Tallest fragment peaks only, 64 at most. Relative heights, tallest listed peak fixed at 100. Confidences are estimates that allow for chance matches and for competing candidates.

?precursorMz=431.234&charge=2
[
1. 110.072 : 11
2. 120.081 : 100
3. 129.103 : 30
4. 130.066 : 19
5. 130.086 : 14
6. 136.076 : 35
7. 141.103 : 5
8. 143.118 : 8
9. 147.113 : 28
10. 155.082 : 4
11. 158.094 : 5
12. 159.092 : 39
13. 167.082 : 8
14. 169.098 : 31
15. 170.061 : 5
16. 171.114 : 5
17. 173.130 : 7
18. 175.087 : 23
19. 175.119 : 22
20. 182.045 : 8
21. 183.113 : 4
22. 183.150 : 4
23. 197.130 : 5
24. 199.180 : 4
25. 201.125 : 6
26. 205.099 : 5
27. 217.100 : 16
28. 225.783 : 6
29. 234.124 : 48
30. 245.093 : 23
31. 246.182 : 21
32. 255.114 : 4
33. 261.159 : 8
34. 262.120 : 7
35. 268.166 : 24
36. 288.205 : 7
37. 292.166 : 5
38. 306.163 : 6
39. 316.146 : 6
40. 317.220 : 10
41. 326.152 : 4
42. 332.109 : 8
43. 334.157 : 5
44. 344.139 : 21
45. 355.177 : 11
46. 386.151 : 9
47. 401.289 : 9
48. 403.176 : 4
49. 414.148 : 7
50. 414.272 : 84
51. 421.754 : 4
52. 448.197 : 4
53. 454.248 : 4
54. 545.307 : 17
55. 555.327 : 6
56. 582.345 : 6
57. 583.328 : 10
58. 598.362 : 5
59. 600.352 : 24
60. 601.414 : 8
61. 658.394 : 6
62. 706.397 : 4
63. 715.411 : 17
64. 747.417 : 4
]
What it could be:
- NFWPAVK: near certain, 99%
Mods: none
Chemical formula: C43H60N10O9
Precursor neutral mass: 860.453 Da
Residues the ladder does not order: none
What each peak is: 147.113 [y1], 246.182 [y2], 317.220 [y3], 414.272 [y4], 600.352 [y5], 747.417 [y6], 262.120 [b2], 448.197 [b3], 129.103 [y1-H2O], 130.086 [y1-NH3], 583.328 [y5-NH3], 292.166 [y5-NH3^2], 245.093 [b2-NH3], 234.124 [a2], 141.103 [internal PA-CO], 143.118 [internal AV-CO], 169.098 [internal PA], 171.114 [internal AV], 268.166 [internal PAV], 306.163 [internal FW-CO], 334.157 [internal FW], 355.177 [internal WPA], 454.248 [internal WPAV], 120.081 [F immonium], 159.092 [W immonium]

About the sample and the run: The digesting enzyme was trypsin. The spectra were recorded with HCD fragmentation.